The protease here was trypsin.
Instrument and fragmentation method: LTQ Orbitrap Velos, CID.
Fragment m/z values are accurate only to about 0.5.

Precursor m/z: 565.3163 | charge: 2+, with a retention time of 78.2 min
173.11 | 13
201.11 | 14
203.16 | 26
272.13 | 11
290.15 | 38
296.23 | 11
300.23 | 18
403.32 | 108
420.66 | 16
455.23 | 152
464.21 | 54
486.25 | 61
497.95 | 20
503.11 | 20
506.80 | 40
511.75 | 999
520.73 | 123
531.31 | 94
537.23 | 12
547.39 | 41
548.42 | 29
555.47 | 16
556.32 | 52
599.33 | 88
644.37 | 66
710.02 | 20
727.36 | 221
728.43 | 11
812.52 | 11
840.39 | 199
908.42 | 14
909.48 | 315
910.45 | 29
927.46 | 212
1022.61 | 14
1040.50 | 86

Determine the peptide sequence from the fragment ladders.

In neutral form, the 2+ precursor at m/z 565.3163 has a mass of 1128.618 Da.

Here is the y series, read from the C-terminus and starting from water plus a proton (19.018):
y2 203.16: +184.14 = perhaps A + L/I, or P + S (order unknown)
y3 290.15: +86.99 = S
y4 403.32: +113.17 = L/I
y5 531.31: +127.99 = K/Q
y6 644.37: +113.06 = L/I
Between the last y ion and the whole peptide (MH+): 485.26 = an unresolved gap

From a start of one proton (1.007), the b ions read from the N-terminal end:
b 486.25: +485.24 = an unresolved gap
b 599.33: +113.08 = L/I
b 727.36: +128.03 = K/Q
b 840.39: +113.03 = L/I
b 927.46: +87.07 = S
b 1040.50: +113.04 = L/I
MH+ minus water minus the last b ion: 71.11 = A

So far the sequence reads [gap 485.24]L(K/Q)LSLA, with masses in place of the unread parts. Each L may be isoleucine.

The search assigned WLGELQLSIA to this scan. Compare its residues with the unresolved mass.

Gap 485.24 -> WLGE (485.227)
Calculated mass 1128.618 Da; observed 1128.618 Da.

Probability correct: 99%
Annotated peaks:
- y2 +IA, 203.16
- y3 +S, 290.15
- y4 +L, 403.32
- y5 +Q, 531.31
- y6 +L, 644.37
- b4, 486.25
- b5 +L, 599.33
- b6 +Q, 727.36
- b7 +L, 840.39
- b8 +S, 927.46
- b9 +I, 1040.50
- b8-H2O, 909.48
- b9-H2O, 1022.61
- precursor-H2O++, 556.32
- b6 isotope, 728.43